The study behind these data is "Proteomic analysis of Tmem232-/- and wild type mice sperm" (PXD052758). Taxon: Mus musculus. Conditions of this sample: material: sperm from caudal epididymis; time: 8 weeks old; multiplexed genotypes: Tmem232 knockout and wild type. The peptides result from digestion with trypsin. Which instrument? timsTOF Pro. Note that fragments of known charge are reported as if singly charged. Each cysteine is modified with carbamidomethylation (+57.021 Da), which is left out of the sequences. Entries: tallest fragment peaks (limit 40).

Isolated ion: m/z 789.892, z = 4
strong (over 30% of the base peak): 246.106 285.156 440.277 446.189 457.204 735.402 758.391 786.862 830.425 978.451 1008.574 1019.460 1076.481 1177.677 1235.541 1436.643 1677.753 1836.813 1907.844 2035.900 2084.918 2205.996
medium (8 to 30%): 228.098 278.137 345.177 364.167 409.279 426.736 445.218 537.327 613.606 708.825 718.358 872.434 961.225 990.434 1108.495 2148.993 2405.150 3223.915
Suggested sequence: SGTVPTPLVVGLGAACELAQQEMEYDHKR (high, 90%)
Modified residues: only the fixed ones
Chemical formula: C135H218N38O45S2
Calculated mass: 3155.5380 Da
Share of listed intensity explained: 52%
Cleavages seen: 11 of 28
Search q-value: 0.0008
Taxon: Mus musculus
Stretches of unproven order: S1-T3, P5-V10, G13-A14, C16-Q20, Q21-E22, M23-E24, Y25-D26, H27-R29
Fragment annotation: 1836.813: y14, 2205.996: y19, 1907.844: y15, 246.106: b3, 2035.900: y17, 735.402: b8-H2O, 1235.541: y9, 978.451: y7, 1008.574: b11, 440.277: y3, 457.204: AQQE internal, 718.358: y5, 2148.993: y18, 345.177: b4, 409.279: PLVV internal, 228.098: b3-H2O, 708.825: y11-H2O++